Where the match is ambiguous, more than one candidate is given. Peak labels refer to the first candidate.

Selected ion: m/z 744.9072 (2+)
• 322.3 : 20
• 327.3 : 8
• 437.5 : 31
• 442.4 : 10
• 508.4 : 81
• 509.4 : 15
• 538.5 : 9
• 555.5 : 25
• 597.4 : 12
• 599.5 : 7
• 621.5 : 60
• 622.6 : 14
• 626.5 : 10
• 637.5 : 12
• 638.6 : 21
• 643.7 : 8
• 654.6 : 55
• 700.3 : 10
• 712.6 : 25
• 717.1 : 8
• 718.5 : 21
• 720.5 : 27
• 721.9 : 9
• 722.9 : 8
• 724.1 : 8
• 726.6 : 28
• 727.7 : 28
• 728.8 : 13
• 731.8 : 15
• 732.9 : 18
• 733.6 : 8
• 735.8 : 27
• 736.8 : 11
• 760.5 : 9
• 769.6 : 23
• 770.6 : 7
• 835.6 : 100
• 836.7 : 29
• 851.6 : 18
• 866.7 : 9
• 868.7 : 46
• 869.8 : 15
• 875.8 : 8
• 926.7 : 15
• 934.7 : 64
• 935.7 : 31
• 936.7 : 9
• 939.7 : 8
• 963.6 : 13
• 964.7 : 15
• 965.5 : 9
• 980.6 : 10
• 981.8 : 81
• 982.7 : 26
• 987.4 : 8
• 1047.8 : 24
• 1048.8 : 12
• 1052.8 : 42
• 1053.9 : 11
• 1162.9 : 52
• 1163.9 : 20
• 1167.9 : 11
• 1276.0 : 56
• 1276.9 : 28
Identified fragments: y2 at 322.3 | y3 at 437.5 | y4 at 508.4 | y5 at 621.5 | y6 at 720.5 | y7 at 835.6 | y8 at 934.7 | y9 at 1047.8 | y10 at 1162.9 | y11 at 1276.0 | y11^2+ at 638.6 | b3 at 327.3 | b4 at 442.4 | b5 at 555.5 | b6 at 654.6 | b7 at 769.6 | b8 at 868.7 | b9 at 981.8 | b10 at 1052.8 | b11 at 1167.9 | b5-17 at 538.5 | b6-17 at 637.5 | b8-17 at 851.6 | b9-17 at 964.7 | y4 M+1 at 509.4 | y5 M+1 at 622.6 | b7 M+1 at 770.6 | y7 M+1 at 836.7 | b8 M+1 at 869.8 | y8 M+1 at 935.7 | b9-17 M+1 at 965.5 | b9 M+1 at 982.7 | y9 M+1 at 1048.8 | b10 M+1 at 1053.9 | y10 M+1 at 1163.9 | y11 M+1 at 1276.9
Hits:
  NVLDLVDVLADFR, confident, 99%
Chemical formula: C67H109N17O21
Protein match: Lipoxygenase (SELMODRAFT_441081, D8RHQ8)
Residues: 83-95

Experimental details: Organism of origin: Selaginella moellendorffii. The protease used was trypsin. Spectra from Orbitrap Fusion Lumos. Low-resolution MS/MS; allow 0.5 m/z on fragment masses.